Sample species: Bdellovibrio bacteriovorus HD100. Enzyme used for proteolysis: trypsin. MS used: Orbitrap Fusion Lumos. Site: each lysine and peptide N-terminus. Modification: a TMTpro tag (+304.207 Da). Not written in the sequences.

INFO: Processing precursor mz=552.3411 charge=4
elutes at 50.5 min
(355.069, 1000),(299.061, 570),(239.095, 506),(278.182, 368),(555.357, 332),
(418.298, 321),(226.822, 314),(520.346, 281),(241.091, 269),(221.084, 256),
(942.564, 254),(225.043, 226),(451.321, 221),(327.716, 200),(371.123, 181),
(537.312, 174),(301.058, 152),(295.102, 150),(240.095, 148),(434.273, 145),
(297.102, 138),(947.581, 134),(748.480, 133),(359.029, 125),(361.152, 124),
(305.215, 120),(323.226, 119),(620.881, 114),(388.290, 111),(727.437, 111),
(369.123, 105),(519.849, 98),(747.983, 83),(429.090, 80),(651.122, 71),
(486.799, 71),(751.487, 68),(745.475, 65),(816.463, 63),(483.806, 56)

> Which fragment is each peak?
451.32 y1+; 620.88 y5++; 727.44 y7++; 418.30 b1+; 555.36 b2+; 278.18 b2++; 327.72 b3++; 434.27 b5++; 483.81 b6++; 305.22 cleaved tag

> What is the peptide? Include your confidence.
{"IHVVNVNNKEK": "very high, 99%"}

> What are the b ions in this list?
b1, b2, b3, b5 and b6.